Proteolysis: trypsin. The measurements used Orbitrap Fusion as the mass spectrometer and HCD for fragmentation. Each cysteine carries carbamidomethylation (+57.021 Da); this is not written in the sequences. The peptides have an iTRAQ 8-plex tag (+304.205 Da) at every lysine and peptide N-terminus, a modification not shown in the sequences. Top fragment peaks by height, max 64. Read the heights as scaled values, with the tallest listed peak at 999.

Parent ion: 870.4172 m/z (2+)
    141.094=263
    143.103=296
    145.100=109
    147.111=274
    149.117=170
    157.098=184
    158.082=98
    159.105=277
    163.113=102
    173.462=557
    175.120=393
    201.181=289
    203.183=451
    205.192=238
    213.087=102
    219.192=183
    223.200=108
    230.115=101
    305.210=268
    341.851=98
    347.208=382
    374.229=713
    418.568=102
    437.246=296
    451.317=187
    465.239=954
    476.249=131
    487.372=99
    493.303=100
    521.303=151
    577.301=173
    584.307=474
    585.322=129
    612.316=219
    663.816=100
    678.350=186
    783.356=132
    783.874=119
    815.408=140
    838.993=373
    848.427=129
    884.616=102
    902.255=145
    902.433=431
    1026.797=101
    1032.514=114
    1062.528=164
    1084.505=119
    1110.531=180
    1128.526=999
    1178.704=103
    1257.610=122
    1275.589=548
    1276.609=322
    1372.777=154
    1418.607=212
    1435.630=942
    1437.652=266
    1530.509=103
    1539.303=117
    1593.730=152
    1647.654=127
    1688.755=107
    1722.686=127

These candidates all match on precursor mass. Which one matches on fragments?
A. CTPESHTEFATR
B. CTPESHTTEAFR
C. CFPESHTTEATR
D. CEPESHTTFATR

Choose C, CFPESHTTEATR. How many b and y ions match? 5 for A, 4 for B, 12 for C and 5 for D.

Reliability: confident, 99%
Annotation:
1128.526,y10
465.239,b1
1275.589,y11
584.307,a2
902.433,y8
175.120,y1
347.208,y3
437.246,a1
612.316,b2
678.350,y6
1110.531,y10-H2O
577.301,y5
815.408,y7
783.356,b11^2
476.249,y4
1257.610,y11-H2O